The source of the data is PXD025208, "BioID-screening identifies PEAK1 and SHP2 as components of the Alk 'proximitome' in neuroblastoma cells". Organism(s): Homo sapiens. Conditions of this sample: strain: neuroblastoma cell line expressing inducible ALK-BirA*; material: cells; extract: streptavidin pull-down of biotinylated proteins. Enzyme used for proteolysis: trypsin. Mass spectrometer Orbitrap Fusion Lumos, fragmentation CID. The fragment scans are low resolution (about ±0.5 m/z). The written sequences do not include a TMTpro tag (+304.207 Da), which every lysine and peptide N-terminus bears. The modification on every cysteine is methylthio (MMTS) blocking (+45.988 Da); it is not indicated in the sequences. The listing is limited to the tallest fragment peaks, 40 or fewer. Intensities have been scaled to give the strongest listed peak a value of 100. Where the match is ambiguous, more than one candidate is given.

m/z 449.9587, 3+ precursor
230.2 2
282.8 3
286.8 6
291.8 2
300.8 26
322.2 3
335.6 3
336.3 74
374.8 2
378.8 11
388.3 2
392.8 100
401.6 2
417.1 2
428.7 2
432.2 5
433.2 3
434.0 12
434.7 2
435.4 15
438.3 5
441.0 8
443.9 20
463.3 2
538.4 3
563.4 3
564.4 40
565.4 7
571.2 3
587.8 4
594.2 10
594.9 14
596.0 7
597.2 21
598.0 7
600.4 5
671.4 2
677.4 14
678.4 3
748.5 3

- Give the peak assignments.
  564.4 -> y2, 282.8 -> y2^2, 677.4 -> y3, 748.5 -> y4, 600.4 -> b3, 300.8 -> b3^2, 671.4 -> b4, 336.3 -> b4^2, 392.8 -> b5^2, 435.4 -> a2, 565.4 -> y2 13C, 678.4 -> y3 13C

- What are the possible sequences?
  ASHALIK
How sure: 0.95
Other possibilities: nothing close

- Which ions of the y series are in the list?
  y2, y3 and y4.

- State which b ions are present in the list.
  b3, b4 and b5.

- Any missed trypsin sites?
  No site was missed.